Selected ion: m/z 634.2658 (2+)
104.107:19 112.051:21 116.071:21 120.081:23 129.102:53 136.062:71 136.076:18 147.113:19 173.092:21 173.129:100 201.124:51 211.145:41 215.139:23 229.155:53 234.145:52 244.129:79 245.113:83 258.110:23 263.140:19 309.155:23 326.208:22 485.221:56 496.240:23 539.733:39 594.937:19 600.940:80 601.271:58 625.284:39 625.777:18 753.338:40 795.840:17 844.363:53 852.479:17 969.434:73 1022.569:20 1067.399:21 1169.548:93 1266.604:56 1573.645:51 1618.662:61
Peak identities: 147.113 = y1, 234.145 = y2, 496.240 = y4, 625.284 = y5, 753.338 = y6, 1067.399 = y8, 201.124 = b2, 129.102 = y1-H2O, 969.434 = y8-H3PO4, 485.221 = y8-H3PO4^2+, 173.129 = a2, 120.081 = immonium F
Top hit: SLS(ph)FQEFDSK
Certainty: 99%
PTMs: phosphorylation on S3
Calculated monoisotopic mass: 1266.5169 Da
Explained intensity: 33%
Cleavages seen: 6 of 9
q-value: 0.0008
Species: Exaiptasia diaphana
Residues whose order the peaks leave open: S1-L2, S3-F4, F7-D8

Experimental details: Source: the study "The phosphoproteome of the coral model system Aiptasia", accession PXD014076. Material from Exaiptasia diaphana was analysed. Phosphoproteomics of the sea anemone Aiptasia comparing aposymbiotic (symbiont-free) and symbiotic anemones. The sample: material: whole anemones; extract: TiO2 phosphopeptide enrichment after high pH fractionation. Protein digestion was performed with trypsin. Fragments with a clear isotope pattern were recalculated as singly charged ions.